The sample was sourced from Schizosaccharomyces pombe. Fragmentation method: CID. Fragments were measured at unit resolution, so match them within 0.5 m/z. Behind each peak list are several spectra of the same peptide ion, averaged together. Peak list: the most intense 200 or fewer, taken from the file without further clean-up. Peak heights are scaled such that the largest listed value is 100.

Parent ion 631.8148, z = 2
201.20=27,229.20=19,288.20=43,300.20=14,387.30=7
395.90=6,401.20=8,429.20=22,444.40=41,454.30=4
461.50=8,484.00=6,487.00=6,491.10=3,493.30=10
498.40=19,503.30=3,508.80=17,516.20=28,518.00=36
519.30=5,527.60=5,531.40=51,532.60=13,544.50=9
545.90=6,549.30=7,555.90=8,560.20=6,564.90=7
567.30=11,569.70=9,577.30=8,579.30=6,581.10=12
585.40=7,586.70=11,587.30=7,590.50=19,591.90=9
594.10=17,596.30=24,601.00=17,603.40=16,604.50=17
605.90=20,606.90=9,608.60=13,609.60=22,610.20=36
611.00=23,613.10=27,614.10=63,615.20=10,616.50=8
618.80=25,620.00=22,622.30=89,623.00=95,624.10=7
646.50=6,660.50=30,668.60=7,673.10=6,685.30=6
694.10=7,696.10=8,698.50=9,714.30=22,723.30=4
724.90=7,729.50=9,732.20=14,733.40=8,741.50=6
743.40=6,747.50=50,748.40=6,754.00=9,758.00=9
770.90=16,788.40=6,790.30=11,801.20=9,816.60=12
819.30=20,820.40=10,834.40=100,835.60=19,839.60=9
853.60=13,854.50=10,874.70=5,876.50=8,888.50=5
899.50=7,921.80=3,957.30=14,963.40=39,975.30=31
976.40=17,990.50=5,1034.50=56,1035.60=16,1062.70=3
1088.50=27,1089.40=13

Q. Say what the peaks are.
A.
288.20 → y2 +LR
387.30 → y3 +V
444.40 → y4 +G
531.40 → y5 +S
660.50 → y6 +E
747.50 → y7 +S
834.40 → y8 +S
963.40 → y9 +E
1034.50 → y10 +A
518.00 → y10²⁺
229.20 → b2 +DI
300.20 → b3 +A
429.20 → b4 +E
516.20 → b5 +S
603.40 → b6 +S
732.20 → b7 +E
819.30 → b8 +S
876.50 → b9 +G
975.30 → b10 +V
1088.50 → b11 +L
714.30 → b7-H2O
201.20 → a2
401.20 → a4
623.00 → p-H2O²⁺
532.60 → y5+i
748.40 → y7+i
820.40 → b8+i
835.60 → y8+i
976.40 → b10+i
1035.60 → y10+i
1089.40 → b11+i

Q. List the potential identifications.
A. DIAESSESGVLR
How sure: 99%
Not ruled out: none close

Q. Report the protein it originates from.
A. Uncharacterized protein C13G1.09 (SPBC13G1.09, O60071), residues 17 to 28.

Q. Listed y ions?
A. y2, y3, y4, y5, y6, y7, y8, y9 and y10.

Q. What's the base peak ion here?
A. The peak at m/z 834.40 belongs to y8, i.e. the last 8 residues (SSESGVLR), charge 1+.